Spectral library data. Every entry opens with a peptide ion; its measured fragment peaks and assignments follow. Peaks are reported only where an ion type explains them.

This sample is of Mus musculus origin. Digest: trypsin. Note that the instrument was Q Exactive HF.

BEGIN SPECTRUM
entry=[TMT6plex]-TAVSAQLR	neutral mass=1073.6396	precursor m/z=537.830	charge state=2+
mz	height	Ion
101.072	227	immonium Q
112.088	151	immonium R-NH3
158.093	357	y1-NH3
159.077	97	SA internal
175.119	869	y1
200.103	78	AQ internal
230.170	999	whole tag
271.177	174	y2-NH3
287.135	115	SAQ internal
288.204	166	y2
303.223	112	a1
331.218	228	b1
374.261	70	a2
399.235	50	y3-NH3
402.256	325	b2
473.329	129	a3
487.303	67	y4
501.324	352	b3
570.347	217	b4-H2O
574.334	105	y5
588.357	466	b4
631.399	76	a5
641.383	96	b5-H2O
659.394	271	b5
673.401	62	y6
744.437	147	y7
759.459	68	a6
787.455	178	b6
END SPECTRUM
Chance of being right: 99%

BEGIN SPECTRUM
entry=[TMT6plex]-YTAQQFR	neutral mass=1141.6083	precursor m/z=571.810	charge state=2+
mz	height	Ion
101.072	197	immonium Q
112.087	126	immonium R-NH3
120.081	227	immonium F
136.076	118	immonium Y
158.093	225	y1-NH3
175.119	623	y1
230.170	999	whole tag
305.161	55	y2-NH3
365.240	64	a1
393.234	133	b1
476.270	47	b2-H2O
494.282	168	b2
537.325	52	a3
565.319	214	b3
665.384	49	a4
693.378	183	b4
750.388	67	y6
END SPECTRUM
Chance of being right: 90%